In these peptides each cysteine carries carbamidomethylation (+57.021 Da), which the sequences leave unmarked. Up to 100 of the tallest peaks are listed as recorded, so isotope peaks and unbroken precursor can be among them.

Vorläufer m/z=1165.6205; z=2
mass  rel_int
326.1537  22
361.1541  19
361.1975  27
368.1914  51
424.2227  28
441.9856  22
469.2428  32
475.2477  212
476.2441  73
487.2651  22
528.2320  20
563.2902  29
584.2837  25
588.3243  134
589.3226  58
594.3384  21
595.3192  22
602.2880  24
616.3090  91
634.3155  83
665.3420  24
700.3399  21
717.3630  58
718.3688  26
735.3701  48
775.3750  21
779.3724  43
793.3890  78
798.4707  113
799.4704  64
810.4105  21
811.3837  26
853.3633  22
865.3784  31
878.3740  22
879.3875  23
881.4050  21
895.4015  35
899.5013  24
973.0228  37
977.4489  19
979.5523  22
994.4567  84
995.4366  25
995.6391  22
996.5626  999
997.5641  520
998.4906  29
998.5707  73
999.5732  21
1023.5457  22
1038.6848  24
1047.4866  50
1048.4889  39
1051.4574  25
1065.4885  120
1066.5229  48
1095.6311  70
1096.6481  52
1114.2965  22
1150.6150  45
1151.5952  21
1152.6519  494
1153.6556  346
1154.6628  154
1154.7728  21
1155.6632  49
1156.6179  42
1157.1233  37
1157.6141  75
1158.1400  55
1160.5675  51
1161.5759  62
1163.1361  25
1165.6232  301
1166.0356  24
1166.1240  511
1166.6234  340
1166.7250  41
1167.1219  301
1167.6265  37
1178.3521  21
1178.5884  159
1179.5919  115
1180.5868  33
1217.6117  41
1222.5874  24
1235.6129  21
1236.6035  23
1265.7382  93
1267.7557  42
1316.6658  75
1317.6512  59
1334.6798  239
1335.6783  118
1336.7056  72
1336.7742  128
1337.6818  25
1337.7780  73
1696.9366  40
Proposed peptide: GQTVTFTCVAIGVPTPIINWR (very strong, 99%)
PTMs: only the fixed ones; Elemental formula: C106H168N28O29S; Error: +0.5 ppm; Share of listed intensity explained: 83%; Measured neutral mass: 2329.226 Da; Order not shown by the fragments: G1-V4, T5-F6, P16-I17, W20-R21
Marked peaks: 361.1975: y2; 475.2477: y3; 588.3243: y4; 798.4707: y6; 899.5013: y7; 996.5626: y8; 1095.6311: y9; 1152.6519: y10; 1265.7382: y11; 1336.7742: y12; 1696.9366: y15; 973.0228: y17++; 634.3155: b6; 735.3701: b7; 895.4015: b8; 994.4567: b9; 1065.4885: b10; 1178.5884: b11; 1235.6129: b12; 1334.6798: b13; 979.5523: y8-NH3; 368.1914: b4-H2O; 469.2428: b5-H2O; 616.3090: b6-H2O; 717.3630: b7-H2O; 878.3740: b8-NH3; 977.4489: b9-NH3; 1047.4866: b10-H2O; 1160.5675: b11-H2O; 1161.5759: b11-NH3; 1217.6117: b12-H2O; 1316.6658: b13-H2O; 1317.6512: b13-NH3; 1156.6179: parent-H2O++; 1165.6232: parent++; 361.1541: int TCV; 589.3226: y4 isotope; 718.3688: b7-H2O isotope; 799.4704: y6 isotope; 997.5641: y8 isotope; 998.5707: y8 2nd isotope; 999.5732: y8 3rd isotope; 1048.4889: b10-H2O isotope; 1153.6556: y10 isotope; 1154.6628: y10 2nd isotope; 1155.6632: y10 3rd isotope; 1157.1233: parent-H2O++ isotope; 1166.1240: parent++ isotope; 1166.6234: parent++ 2nd isotope; 1167.1219: parent++ 3rd isotope; 1179.5919: b11 isotope; 1180.5868: b11 2nd isotope; 1335.6783: b13 isotope; 1337.7780: y12 isotope

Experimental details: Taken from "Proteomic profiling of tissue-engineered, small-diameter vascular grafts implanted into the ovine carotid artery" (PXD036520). The sample originates from Ovis aries. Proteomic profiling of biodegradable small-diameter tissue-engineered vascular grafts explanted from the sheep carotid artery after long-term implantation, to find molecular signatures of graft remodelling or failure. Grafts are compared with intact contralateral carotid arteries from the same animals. The protein sample was treated with trypsin for digestion. The mass spectrometer was timsTOF Pro.